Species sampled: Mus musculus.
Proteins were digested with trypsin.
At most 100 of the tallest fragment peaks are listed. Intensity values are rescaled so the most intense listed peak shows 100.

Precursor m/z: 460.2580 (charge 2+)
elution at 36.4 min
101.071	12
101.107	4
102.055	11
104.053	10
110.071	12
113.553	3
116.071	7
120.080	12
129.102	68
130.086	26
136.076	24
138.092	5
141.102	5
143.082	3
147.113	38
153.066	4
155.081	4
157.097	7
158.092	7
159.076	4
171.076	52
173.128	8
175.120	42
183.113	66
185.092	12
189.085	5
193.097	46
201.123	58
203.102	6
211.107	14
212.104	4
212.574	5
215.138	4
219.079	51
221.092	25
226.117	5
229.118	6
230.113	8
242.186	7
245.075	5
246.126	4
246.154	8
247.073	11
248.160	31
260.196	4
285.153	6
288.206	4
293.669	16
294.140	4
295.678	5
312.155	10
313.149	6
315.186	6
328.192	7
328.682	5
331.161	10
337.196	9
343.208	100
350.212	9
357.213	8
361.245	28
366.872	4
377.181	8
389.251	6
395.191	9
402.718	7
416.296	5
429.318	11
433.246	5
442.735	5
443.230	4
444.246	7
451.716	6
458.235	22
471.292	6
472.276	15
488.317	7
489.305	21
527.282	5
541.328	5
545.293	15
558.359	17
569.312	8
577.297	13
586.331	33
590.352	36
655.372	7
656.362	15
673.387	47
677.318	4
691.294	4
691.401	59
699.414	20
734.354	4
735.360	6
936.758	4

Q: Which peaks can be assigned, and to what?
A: 101.071: imm Q, 101.107: imm K, 102.055: a1, 129.102: y1-H2O, 130.086: y1-NH3, 147.113: y1, 201.123: a2, 211.107: b2-H2O, 229.118: b2, 248.160: y2, 295.678: y5²⁺, 312.155: b3-H2O, 313.149: internal TTQ-H2O, 331.161: internal TTQ, 337.196: y6-H2O²⁺, 361.245: y3, 444.246: internal TTQL, 471.292: y4-H2O, 472.276: y4-NH3, 489.305: y4, 590.352: y5, 673.387: y6-H2O, 691.401: y6

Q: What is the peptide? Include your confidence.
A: EVTTQLTK
Reliability: very strong

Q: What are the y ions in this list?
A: y1, y2, y3, y4, y5 and y6.

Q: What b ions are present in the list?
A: b2.

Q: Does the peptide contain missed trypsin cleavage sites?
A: Missed cleavages: none.

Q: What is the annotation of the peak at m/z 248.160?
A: m/z 248.160 is labelled y2, which refers to the last 2 residues (TK), charge 1+.